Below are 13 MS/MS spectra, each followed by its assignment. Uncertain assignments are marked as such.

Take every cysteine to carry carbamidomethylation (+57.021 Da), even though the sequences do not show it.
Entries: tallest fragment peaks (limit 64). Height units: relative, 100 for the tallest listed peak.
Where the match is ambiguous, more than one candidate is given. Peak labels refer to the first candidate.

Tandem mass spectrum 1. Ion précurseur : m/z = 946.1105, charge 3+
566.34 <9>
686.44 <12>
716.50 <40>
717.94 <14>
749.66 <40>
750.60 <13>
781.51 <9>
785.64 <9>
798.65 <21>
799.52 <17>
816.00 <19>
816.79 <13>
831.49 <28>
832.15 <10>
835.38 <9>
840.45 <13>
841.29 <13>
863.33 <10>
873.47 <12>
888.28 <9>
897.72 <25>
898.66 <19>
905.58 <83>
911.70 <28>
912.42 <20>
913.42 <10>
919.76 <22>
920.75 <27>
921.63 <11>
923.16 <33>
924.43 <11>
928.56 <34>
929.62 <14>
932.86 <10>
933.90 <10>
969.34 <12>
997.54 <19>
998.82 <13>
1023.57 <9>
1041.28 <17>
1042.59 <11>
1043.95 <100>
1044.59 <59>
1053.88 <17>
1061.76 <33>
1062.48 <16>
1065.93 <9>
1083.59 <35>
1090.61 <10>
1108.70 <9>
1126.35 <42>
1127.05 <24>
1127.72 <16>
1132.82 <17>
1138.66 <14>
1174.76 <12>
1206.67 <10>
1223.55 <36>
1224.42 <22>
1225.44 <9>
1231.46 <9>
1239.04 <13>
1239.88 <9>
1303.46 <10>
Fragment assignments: 831.49 (y9); 749.66 (y15++); 798.65 (y16++); 897.72 (y18++); 932.86 (y19++); 1126.35 (y23++); 781.51 (b17++); 873.47 (b19++); 566.34 (b7-H2O)
Candidate sequences: {"GATPEGAPDSSAPTPQPAIEEEAAAEGAGR isolated at M+2": "45%"}
Observed mass: 2835.310 Da (M+2 peak)

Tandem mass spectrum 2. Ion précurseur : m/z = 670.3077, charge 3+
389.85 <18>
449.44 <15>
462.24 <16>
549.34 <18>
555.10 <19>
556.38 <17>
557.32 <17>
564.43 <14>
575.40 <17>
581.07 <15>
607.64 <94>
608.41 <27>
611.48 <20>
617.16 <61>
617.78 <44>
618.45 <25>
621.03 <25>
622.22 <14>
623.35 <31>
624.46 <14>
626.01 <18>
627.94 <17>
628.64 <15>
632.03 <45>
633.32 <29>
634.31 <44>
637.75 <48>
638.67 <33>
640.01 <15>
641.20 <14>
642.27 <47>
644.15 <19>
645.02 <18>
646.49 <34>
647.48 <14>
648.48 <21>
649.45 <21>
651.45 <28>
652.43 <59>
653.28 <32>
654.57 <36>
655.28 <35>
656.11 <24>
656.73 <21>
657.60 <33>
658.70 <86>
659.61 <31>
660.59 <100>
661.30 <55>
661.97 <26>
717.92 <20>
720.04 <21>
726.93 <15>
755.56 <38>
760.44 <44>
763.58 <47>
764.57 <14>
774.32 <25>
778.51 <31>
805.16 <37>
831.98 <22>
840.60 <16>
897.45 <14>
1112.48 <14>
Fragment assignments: 462.24 (y4); 575.40 (y5); 646.49 (y6); 760.44 (y7); 763.58 (y15++); 831.98 (y16++); 617.16 (y18+++); 717.92 (b14++); 774.32 (b15++); 897.45 (y8 or b8); 1112.48 (b11 or y11); 647.48 (y6 M+1)
Candidate sequences: {"CADHGPCVSGAHNAIVTSR": "90%"}
PTMs: only the fixed ones
Calculated mass: 2007.9003 Da
Precursor mass error: +0.5 ppm
Taxon: Chlamydomonas reinhardtii
Observed mass: 2007.901 Da

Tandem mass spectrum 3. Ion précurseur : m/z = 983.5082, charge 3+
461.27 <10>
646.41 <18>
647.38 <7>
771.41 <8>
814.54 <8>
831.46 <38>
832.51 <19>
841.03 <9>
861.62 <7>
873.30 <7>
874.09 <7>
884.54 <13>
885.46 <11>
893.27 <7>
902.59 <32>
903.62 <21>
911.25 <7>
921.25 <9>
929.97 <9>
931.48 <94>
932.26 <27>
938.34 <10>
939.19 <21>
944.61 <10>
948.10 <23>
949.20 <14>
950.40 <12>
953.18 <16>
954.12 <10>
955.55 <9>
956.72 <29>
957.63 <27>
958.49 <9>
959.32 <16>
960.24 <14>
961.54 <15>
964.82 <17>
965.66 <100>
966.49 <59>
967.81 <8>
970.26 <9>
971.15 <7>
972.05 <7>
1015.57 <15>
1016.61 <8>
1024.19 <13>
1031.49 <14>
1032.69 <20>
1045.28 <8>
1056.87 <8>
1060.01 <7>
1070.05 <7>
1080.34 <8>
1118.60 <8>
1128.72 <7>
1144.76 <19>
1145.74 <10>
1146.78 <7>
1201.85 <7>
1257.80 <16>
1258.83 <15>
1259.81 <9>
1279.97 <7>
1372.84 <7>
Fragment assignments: 461.27 (y4); 646.41 (y6); 831.46 (y8); 1015.57 (y10); 1128.72 (y11); 959.32 (y18++); 1032.69 (y19++); 771.41 (b7); 884.54 (b8); 1031.49 (b9); 1257.80 (b11); 1372.84 (b12); 1279.97 (b24++); 814.54 (b14-H2O++ or y8-NH3); 902.59 (y9 or y17++); 1144.76 (b10 or y21-H2O++); 647.38 (y6 M+1); 832.51 (y8 M+1); 1016.61 (y10 M+1); 1258.83 (b11 M+1)
Candidate sequences: {"LTDAQIELFLLDWSSSLIAGQGQANTR isolated at M+1": "75%"}
Observed mass: 2947.503 Da (M+1 peak)

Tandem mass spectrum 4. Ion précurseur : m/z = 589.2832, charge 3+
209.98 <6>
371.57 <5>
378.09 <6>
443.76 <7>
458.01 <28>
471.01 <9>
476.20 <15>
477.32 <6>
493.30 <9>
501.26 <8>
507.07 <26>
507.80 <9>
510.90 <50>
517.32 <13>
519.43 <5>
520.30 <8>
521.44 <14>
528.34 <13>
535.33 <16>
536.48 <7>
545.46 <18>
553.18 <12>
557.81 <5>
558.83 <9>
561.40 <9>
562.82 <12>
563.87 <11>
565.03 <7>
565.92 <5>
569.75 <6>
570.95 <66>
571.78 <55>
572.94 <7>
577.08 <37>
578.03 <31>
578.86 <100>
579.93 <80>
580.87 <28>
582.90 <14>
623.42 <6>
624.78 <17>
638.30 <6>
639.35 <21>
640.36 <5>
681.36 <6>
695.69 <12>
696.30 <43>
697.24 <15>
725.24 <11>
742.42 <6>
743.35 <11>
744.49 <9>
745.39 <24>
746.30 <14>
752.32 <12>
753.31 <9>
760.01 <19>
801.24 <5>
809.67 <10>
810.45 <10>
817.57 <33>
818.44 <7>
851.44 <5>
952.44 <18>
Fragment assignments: 623.42 (y5); 752.32 (y6); 851.44 (y7); 639.35 (y10++); 696.30 (y11++); 760.01 (y12++); 817.57 (y13++); 545.46 (y13+++); 458.01 (b7++); 745.39 (b12++); 562.82 (b9-H2O++); 507.07 (y12+++ or b8++)
Candidate sequences: {"MDKLCEHVESIFEK isolated at M+1": "99%"}
PTMs: only the fixed ones
Calculated mass: 1763.8222 Da
Taxon: Chlamydomonas reinhardtii
Observed mass: 1764.828 Da (M+1 peak)

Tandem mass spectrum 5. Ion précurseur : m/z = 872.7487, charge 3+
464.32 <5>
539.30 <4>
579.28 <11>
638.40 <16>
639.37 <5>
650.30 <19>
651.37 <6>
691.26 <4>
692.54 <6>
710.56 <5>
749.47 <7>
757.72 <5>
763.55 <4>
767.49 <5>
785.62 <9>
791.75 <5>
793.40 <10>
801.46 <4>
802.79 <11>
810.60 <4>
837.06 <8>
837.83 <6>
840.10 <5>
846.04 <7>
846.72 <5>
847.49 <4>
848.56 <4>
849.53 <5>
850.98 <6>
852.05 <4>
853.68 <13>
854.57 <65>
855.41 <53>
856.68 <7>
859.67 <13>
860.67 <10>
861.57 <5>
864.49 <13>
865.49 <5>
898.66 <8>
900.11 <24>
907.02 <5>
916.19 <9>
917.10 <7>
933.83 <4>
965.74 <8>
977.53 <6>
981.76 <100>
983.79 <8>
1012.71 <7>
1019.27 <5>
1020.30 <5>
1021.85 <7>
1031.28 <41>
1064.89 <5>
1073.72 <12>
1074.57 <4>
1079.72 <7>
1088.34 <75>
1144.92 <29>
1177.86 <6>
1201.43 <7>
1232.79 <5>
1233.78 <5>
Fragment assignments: 464.32 (y4); 579.28 (y5); 650.30 (y6); 749.47 (y7); 864.49 (y8); 977.53 (y9); 692.54 (y12++); 802.79 (y14++); 859.67 (y15++); 916.19 (y16++); 965.74 (y17++); 1073.72 (y19++); 785.62 (b8); 898.66 (b9); 1012.71 (b10); 1232.79 (b12); 983.79 (b18++); 793.40 (y14-H2O++); 767.49 (b8-H2O); 651.37 (y6 M+1); 865.49 (y8 M+1)
Candidate sequences: {"AADLVSEVLNGYYDQLDVADAMSR isolated at M+1": "98%"}
PTMs: none
Calculated mass: 2614.2221 Da
Observed mass: 2615.224 Da (M+1 peak)

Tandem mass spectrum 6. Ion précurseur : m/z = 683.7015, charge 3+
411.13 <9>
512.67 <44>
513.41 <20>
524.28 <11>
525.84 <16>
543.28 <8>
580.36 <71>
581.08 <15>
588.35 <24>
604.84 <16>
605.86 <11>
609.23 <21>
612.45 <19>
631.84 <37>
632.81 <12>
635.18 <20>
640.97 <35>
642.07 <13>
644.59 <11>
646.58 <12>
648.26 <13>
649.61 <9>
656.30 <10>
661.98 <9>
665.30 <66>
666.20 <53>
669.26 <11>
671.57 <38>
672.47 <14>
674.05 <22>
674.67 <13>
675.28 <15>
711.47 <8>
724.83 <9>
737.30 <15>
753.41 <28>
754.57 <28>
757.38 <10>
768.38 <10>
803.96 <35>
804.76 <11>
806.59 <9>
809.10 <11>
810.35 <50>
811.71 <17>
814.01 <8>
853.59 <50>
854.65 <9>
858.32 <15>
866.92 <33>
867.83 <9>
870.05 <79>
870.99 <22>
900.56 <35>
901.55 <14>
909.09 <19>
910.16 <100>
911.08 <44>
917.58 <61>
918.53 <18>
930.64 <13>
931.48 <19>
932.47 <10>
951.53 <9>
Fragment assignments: 612.45 (y5); 669.26 (y6); 646.58 (y11++); 803.96 (y14++); 853.59 (y15++); 910.16 (y16++); 757.38 (b7); 917.58 (b8); 918.53 (b8 M+1)
Candidate sequences: {"TKLVVSECFADEGPVLKR isolated at M+1": "65%"}
Observed mass: 2048.083 Da (M+1 peak)

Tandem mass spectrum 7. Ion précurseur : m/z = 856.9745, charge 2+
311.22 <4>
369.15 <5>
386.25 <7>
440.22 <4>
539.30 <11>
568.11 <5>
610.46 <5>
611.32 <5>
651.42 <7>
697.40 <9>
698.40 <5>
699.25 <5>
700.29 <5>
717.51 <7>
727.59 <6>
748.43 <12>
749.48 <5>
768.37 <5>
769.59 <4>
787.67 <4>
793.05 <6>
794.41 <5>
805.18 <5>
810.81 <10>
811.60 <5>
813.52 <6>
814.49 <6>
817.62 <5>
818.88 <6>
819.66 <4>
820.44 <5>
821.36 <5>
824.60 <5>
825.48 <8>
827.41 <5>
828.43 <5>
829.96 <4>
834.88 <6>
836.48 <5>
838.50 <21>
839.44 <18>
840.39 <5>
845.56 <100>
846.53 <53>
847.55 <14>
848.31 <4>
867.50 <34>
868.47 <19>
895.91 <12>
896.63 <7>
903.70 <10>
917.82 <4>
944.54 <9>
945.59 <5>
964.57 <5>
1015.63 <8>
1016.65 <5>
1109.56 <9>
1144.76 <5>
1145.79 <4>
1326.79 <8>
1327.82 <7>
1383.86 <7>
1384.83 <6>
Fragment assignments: 386.25 (y4); 651.42 (y7); 748.43 (y8); 845.56 (y9); 944.54 (y10); 1015.63 (y11); 1144.76 (y12); 1383.86 (y15); 697.40 (b7); 768.37 (b8); 867.50 (b9); 964.57 (b10); 1326.79 (b14); 440.22 (y5-NH3); 828.43 (y9-NH3); 311.22 (b3-H2O); 749.48 (y8 M+1); 846.53 (y9 M+1); 868.47 (b9 M+1); 945.59 (y10 M+1); 1016.65 (y11 M+1); 1145.79 (y12 M+1); 1327.82 (b14 M+1); 1384.83 (y15 M+1)
Candidate sequences: {"KEAPAAEAVPPPPAPAAK isolated at M+1": "99%"}
PTMs: none
Calculated mass: 1710.9305 Da
Taxon: Chlamydomonas reinhardtii
Observed mass: 1711.934 Da (M+1 peak)

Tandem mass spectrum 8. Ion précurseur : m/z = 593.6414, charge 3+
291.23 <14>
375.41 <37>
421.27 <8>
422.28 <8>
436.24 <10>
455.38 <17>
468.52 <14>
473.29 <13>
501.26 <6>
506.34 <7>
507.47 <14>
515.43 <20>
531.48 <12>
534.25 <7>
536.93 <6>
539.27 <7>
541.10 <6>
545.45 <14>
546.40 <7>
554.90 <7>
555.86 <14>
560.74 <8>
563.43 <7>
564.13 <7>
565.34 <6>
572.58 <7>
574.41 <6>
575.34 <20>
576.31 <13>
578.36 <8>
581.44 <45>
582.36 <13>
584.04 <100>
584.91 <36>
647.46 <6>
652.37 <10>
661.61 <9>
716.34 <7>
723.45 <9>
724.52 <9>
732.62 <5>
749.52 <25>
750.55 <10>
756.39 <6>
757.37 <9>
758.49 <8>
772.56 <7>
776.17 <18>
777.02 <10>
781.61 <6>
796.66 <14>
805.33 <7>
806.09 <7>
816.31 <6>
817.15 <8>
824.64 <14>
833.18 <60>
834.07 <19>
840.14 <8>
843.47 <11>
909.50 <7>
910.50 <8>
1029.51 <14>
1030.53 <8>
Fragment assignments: 581.44 (y5); 291.23 (y5++); 652.37 (y6); 749.52 (y7); 375.41 (y7++); 468.52 (y8++); 796.66 (y14++); 531.48 (y14+++); 843.47 (b8); 1029.51 (b9); 515.43 (b9++); 563.43 (y5-H2O); 506.34 (b9-H2O++); 582.36 (y5 M+1); 750.55 (y7 M+1); 1030.53 (b9 M+1)
Candidate sequences: {"DACDKPGVWPAPVIPR isolated at M+1": "99%"}
PTMs: only the fixed ones
Calculated mass: 1776.8981 Da
Taxon: Chlamydomonas reinhardtii
Observed mass: 1777.902 Da (M+1 peak)

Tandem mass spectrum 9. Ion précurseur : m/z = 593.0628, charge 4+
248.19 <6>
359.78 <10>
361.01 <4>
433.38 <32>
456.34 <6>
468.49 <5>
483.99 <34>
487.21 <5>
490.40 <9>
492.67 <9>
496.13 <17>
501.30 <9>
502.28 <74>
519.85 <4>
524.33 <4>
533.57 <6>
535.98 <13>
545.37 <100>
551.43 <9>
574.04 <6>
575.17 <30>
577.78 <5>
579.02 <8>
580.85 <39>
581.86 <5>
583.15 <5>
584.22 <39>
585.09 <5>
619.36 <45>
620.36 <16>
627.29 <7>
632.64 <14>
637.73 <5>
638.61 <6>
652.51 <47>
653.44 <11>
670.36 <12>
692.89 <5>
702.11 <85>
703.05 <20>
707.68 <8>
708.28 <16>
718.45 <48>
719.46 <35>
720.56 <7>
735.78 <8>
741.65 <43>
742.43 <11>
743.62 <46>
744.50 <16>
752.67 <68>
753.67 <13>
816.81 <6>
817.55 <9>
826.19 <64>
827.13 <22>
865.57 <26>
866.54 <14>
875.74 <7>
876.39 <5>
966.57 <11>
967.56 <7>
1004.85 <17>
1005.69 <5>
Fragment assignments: 248.19 (y2); 490.40 (y4); 619.36 (y5); 718.45 (y6); 359.78 (y6++); 865.57 (y7); 433.38 (y7++); 966.57 (y8); 483.99 (y8++); 533.57 (y9++); 456.34 (b4); 579.02 (b11++); 652.51 (b12++); 702.11 (b13++); 752.67 (b14++); 502.28 (b14+++); 826.19 (b15++); 875.74 (b16++); 584.22 (b16+++); 1004.85 (b18++); 670.36 (b18+++); 743.62 (b14-H2O++); 620.36 (y5 M+1); 866.54 (y7 M+1); 967.56 (y8 M+1)
Candidate sequences: {"KIVDDKGDDLGFVTFVEELTK isolated at M+1": "99%"}
PTMs: none
Calculated mass: 2367.2210 Da
Observed mass: 2368.222 Da (M+1 peak)

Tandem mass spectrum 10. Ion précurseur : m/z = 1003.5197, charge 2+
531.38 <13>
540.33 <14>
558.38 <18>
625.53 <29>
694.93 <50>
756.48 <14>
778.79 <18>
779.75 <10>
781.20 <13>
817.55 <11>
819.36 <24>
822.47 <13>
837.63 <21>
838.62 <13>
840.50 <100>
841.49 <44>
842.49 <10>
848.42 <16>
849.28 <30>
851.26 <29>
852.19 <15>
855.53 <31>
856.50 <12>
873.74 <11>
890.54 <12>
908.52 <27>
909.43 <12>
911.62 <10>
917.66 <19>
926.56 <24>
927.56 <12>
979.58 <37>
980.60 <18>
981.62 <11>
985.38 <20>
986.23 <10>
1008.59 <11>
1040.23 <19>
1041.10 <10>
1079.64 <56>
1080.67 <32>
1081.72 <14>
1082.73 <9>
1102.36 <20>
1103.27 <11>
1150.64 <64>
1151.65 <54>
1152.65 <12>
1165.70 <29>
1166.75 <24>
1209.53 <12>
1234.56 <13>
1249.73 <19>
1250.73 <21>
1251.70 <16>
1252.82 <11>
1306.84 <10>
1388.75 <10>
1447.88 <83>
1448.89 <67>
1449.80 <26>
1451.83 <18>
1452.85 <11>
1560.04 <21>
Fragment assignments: 531.38 (y7); 840.50 (y10); 911.62 (y11); 1008.59 (y12); 1079.64 (y13); 1150.64 (y14); 1249.73 (y15); 625.53 (y15++); 1447.88 (y17); 781.20 (y18++); 873.74 (y20++); 558.38 (b6); 756.48 (b8); 855.53 (b9); 926.56 (b10); 1165.70 (b13); 822.47 (y10-H2O); 540.33 (b6-H2O); 908.52 (b10-H2O); 979.58 (b11-H2O); 841.49 (y10 M+1); 856.50 (b9 M+1); 909.43 (b10-H2O M+1); 927.56 (b10 M+1); 1080.67 (y13 M+1); 1151.65 (y14 M+1); 1166.75 (b13 M+1); 1448.89 (y17 M+1)
Candidate sequences: {"TASGQLPTVAAPAPPDAGAGAGK isolated at M+1": "90%"}
PTMs: none
Calculated mass: 2004.0276 Da
Taxon: Chlamydomonas reinhardtii
Observed mass: 2005.025 Da (M+1 peak)

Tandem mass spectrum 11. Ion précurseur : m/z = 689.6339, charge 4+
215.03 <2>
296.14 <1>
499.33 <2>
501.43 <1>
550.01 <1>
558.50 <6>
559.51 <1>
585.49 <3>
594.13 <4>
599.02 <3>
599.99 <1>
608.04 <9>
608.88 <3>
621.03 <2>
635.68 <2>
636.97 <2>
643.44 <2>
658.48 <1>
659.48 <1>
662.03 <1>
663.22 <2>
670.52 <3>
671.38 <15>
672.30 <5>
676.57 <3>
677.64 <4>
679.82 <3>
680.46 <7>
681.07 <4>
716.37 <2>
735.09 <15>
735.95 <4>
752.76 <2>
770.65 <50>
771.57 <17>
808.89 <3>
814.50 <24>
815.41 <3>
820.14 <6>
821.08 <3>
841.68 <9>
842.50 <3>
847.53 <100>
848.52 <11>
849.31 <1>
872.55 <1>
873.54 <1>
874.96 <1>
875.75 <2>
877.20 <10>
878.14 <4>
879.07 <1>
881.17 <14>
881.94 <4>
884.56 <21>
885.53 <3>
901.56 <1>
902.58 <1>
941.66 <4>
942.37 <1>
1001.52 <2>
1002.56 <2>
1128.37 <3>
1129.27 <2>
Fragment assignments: 621.03 (y11++); 735.09 (y13++); 770.65 (y14++); 820.14 (y15++); 877.20 (y16++); 1128.37 (y20++); 814.50 (y22+++); 847.53 (y23+++); 881.17 (y24+++); 499.33 (b5); 558.50 (b10++); 608.04 (b11++); 643.44 (b12++)
Candidate sequences: {"LTVGKPYLENVAVEAEVIEELRGPK isolated at M+2": "99%"}
PTMs: none
Calculated mass: 2752.5011 Da
Taxon: Chlamydomonas reinhardtii
Observed mass: 2754.506 Da (M+2 peak)

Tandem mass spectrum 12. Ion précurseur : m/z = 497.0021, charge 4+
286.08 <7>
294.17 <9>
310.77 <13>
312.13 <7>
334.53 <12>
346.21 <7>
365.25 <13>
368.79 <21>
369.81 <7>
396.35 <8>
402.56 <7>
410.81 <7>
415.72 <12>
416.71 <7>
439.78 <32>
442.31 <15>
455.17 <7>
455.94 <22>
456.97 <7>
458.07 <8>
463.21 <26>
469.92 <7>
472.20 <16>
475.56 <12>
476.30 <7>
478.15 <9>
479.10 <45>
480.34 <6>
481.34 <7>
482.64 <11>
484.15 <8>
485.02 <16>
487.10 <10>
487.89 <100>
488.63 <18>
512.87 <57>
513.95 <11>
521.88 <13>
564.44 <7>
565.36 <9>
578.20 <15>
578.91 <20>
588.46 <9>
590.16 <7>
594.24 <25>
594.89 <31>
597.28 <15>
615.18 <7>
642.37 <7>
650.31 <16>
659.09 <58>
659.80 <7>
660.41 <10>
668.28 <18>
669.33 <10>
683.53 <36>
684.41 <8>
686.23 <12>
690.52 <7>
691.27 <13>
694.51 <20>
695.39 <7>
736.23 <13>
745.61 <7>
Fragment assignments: 294.17 (y2); 365.25 (y3); 597.28 (y5); 668.28 (y6); 286.08 (b2); 642.37 (b5); 512.87 (b9++); 594.24 (b10++); 659.09 (b11++); 439.78 (b11+++); 694.51 (b12++); 669.33 (y6 M+1)
Candidate sequences: {"RELDKPAVDYEATMAFK isolated at M+1": "99%"}
PTMs: none
Calculated mass: 1982.9772 Da
Taxon: Chlamydomonas reinhardtii
Observed mass: 1983.979 Da (M+1 peak)

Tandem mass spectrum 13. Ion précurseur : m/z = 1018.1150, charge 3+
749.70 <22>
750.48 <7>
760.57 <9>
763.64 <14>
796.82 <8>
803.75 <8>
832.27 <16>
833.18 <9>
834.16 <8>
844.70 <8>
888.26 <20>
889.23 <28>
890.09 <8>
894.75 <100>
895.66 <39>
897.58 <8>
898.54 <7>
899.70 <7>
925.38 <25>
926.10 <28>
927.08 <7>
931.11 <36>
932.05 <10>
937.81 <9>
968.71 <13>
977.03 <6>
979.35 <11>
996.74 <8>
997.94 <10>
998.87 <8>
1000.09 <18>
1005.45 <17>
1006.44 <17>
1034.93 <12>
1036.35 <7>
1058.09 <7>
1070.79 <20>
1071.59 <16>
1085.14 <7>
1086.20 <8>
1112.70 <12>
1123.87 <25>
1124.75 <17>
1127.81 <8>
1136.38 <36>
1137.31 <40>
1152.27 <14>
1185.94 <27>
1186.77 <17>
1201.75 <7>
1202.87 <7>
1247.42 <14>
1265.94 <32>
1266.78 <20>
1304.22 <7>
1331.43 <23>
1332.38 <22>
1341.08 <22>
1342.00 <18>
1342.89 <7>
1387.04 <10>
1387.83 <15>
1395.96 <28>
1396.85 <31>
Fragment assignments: 760.57 (y7); 897.58 (y8); 1112.70 (y11); 1070.79 (y20++); 1136.38 (y21++); 1265.94 (y23++); 1331.43 (y24++); 1395.96 (y25++); 931.11 (y25+++); 763.64 (y15++ or b12++); 968.71 (y9 or y26+++)
Candidate sequences: {"FIEMCVMMCADHGPCVSGAHNAIVTSR isolated at M+2": "85%", "FIEMCVMMCADHGPCVSGAHN(+0.98)AIVTSR isolated at M+1": "15%"}
A deamidated peptide is hard to tell from a heavier isotope of the unmodified one.
PTMs: only the fixed ones
Calculated mass: 3049.3159 Da
Taxon: Chlamydomonas reinhardtii
Observed mass: 3051.323 Da (M+2 peak)

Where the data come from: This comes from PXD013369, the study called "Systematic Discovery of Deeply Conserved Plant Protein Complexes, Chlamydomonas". The sample was sourced from Chlamydomonas reinhardtii. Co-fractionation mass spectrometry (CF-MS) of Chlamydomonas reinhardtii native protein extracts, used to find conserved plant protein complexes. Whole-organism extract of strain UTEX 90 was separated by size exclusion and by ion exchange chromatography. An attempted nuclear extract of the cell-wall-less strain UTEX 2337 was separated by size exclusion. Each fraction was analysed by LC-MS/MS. The protease used was trypsin. The fragment scans are low resolution (about ±0.5 m/z).